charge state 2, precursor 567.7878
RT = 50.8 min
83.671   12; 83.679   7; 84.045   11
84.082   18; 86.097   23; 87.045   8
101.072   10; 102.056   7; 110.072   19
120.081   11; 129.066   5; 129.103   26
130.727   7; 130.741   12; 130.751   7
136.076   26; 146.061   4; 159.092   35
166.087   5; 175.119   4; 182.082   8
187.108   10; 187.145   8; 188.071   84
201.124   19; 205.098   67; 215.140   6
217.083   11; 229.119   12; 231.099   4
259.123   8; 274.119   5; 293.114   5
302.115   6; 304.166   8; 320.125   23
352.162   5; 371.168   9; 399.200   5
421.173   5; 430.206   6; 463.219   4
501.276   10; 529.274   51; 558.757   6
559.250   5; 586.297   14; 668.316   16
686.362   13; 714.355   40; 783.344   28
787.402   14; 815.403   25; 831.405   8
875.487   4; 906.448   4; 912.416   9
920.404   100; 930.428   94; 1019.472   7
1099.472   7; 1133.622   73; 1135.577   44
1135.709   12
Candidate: VEQM[Oxidation]KAQVW (prob. 85%) / anything else (prob. 15%)
Modified residues: oxidation on M4; Theoretical neutral mass: 1133.5539 Da; Mass error: +6.3 ppm; Explained intensity: 17%; Bonds covered: 3 of 8; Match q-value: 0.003; Source protein: Phosphatidylinositol 4,5-bisphosphate 3-kinase catalytic subunit gamma isoform (PIK3CG, P48736); Location: 67-75; Protein's organism: Homo sapiens; Order taken from the database: V1-E2, Q3-Q7
Interpreted peaks:
83.671   12 <none>; 83.679   7 <none>; 84.045   11 <immonium E-H2O>
84.082   18 <immonium K-NH3>; 86.097   23 <none>; 87.045   8 <none>
101.072   10 <immonium Q>; 102.056   7 <immonium E>; 110.072   19 <none>
120.081   11 <none>; 129.066   5 <none>; 129.103   26 <none>
130.727   7 <none>; 130.741   12 <none>; 130.751   7 <none>
136.076   26 <none>; 146.061   4 <none>; 159.092   35 <immonium W>
166.087   5 <none>; 175.119   4 <none>; 182.082   8 <none>
187.108   10 <none>; 187.145   8 <none>; 188.071   84 <none>
201.124   19 <a(2)>; 205.098   67 <y(1)>; 215.140   6 <none>
217.083   11 <none>; 229.119   12 <b(2)>; 231.099   4 <none>
259.123   8 <none>; 274.119   5 <none>; 293.114   5 <none>
302.115   6 <none>; 304.166   8 <y(2)>; 320.125   23 <none>
352.162   5 <none>; 371.168   9 <none>; 399.200   5 <none>
421.173   5 <none>; 430.206   6 <none>; 463.219   4 <none>
501.276   10 <none>; 529.274   51 <none>; 558.757   6 <none>
559.250   5 <none>; 586.297   14 <none>; 668.316   16 <none>
686.362   13 <none>; 714.355   40 <none>; 783.344   28 <none>
787.402   14 <none>; 815.403   25 <none>; 831.405   8 <b(7)>
875.487   4 <none>; 906.448   4 <y(7)>; 912.416   9 <none>
920.404   100 <none>; 930.428   94 <none>; 1019.472   7 <none>
1099.472   7 <none>; 1133.622   73 <none>; 1135.577   44 <none>
1135.709   12 <none>
Likely interfering peptide: RESGVGQTDW, 2+, precursor 567.76. Ions: 320.125 = y(2), 421.173 = y(3), 430.206 = b(4), 529.274 = b(5), 586.297 = b(6), 714.355 = b(7), 815.403 = b(8), 930.428 = b(9)

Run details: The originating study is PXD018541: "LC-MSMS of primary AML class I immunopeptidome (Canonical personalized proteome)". Organism: Homo sapiens. The sample: material: xenograft tumor from NSG mouse; clinical group: acute myeloid leukemia; extract: MHC class I peptides. No digest: the peptides were measured without adding a protease. Measured on Q Exactive HF.